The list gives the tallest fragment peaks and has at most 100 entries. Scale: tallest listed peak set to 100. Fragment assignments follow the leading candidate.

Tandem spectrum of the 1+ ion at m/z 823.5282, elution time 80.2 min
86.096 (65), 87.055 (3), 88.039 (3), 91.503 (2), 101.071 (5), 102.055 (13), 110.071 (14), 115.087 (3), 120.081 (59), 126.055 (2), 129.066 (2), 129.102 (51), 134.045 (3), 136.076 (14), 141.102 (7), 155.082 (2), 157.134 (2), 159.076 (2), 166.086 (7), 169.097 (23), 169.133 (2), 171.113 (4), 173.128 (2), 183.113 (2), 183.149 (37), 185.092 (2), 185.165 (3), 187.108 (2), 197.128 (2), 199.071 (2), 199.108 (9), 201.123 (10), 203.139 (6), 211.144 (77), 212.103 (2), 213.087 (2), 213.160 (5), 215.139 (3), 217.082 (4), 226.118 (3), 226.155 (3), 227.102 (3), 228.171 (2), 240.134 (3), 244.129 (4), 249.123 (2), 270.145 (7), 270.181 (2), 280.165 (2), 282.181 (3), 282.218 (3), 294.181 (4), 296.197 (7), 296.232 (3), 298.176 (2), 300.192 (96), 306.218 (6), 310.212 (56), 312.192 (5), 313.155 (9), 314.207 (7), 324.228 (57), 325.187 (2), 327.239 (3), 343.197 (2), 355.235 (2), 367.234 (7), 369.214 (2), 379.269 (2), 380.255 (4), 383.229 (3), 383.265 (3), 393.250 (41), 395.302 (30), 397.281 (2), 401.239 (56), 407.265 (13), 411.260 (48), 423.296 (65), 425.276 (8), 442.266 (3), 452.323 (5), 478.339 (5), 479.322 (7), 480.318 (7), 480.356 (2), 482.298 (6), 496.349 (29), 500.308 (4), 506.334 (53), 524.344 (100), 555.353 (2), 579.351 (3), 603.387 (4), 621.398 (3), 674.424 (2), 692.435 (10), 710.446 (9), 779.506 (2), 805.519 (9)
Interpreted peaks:
203.139 → y2
300.192 → y3
401.239 → y4
500.308 → y5
710.446 → y7
211.144 → b2
324.228 → b3
423.296 → b4
524.344 → b5
621.398 → b6
692.435 → b7
282.181 → y3-H2O
383.229 → y4-H2O
482.298 → y5-H2O
506.334 → b5-H2O
603.387 → b6-H2O
674.424 → b7-H2O
183.149 → a2
296.232 → a3
395.302 → a4
496.349 → a5
805.519 → prec-H2O
141.102 → int(PA-CO)
169.097 → int(PA)
171.113 → int(TP-CO)
173.128 → int(VT-CO)
183.113 → int(VT-H2O)
185.165 → int(IV-CO)
199.108 → int(TP)
201.123 → int(VT)
213.160 → int(IV)
270.145 → int(TPA)
280.165 → int(VTP-H2O)
296.197 → int(IVT-H2O)
298.176 → int(VTP)
310.212 → int(PIV)
314.207 → int(IVT)
369.214 → int(VTPA)
411.260 → int(PIVT)
579.351 → int(PIVTPA)
86.096 → immonium L/I
Top candidate: LPIVTPAL
Conf.: 99%
PTMs: none | Elemental formula: C40H70N8O10 | Cleavages seen: 7 of 7 | Source protein: Importin subunit alpha-1 (KPNA2, P52292) | Residues: 307-314 | Residues whose order the peaks leave open: none

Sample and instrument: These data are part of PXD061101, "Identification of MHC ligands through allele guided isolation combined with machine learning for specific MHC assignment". Species sampled: Homo sapiens. The study tests how the acetonitrile concentration used to elute MHC class I ligands from C18 cartridges changes which ligands are recovered, including modified peptides and allele-specific ligands. Immunoprecipitated MHC eluates from one cell line lysate were split and eluted with 5%, 20%, 35%, 50% acetonitrile or a sequential mix. The data also support a new MHC class I ligand prediction algorithm. Conditions of this sample: strain: LP-1; material: cell line MHC class I immunopeptides; extract: 35% acetonitrile C18 elution. Prep note: protease digestion skipped. Instrument: Q Exactive, HCD.